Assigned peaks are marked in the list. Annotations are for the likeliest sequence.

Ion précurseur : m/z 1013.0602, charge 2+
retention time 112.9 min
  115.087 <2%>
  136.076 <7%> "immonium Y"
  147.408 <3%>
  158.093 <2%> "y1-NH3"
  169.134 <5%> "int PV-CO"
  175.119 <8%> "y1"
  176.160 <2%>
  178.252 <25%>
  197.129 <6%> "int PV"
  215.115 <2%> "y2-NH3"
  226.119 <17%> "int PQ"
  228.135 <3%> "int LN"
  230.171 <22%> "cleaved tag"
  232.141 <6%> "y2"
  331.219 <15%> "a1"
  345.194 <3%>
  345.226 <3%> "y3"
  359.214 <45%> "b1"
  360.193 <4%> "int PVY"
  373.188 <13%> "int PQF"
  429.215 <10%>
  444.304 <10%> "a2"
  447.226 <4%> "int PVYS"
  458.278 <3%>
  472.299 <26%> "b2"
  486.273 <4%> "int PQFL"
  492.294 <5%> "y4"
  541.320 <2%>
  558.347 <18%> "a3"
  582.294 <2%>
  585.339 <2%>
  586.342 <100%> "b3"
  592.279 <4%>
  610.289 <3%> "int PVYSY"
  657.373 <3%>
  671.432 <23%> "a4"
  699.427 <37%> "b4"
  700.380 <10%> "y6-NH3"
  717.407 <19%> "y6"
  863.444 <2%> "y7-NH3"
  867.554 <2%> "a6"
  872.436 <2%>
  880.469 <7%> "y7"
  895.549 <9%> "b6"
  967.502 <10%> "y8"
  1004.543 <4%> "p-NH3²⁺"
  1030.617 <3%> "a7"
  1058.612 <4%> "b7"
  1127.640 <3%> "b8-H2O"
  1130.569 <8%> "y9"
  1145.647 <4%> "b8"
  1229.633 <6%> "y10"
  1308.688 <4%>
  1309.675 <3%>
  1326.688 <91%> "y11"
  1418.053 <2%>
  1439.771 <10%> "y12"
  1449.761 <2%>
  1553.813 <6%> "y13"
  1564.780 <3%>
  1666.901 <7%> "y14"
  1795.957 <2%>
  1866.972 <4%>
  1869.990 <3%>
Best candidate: (+229.16)-ELNIPVYSYPQFLGR (prob. 99%)
PTMs: a TMT 6/10/11-plex tag on the N-terminus | Calculated monoisotopic mass: 2024.0934 Da | Explained intensity: 87% | Bond coverage: 13 of 14 | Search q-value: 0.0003 | Source protein: UDP-N-acetylmuramate--L-alanine ligase (murC, Q24ZG1) | Protein's organism: Desulfitobacterium hafniense | Measured neutral mass: 2024.106 Da | Order not shown by the fragments: P10-Q11

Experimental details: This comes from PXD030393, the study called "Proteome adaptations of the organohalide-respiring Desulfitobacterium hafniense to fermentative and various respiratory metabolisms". Source species: Desulfitobacterium hafniense DCB-2. Recorded for this sample: strain: DCB-2; material: cells; extract: OFF-Gel peptide fraction; fraction: 05. The proteins underwent trypsin digestion. MS2 spectra: HCD, acquired on Orbitrap Fusion Lumos.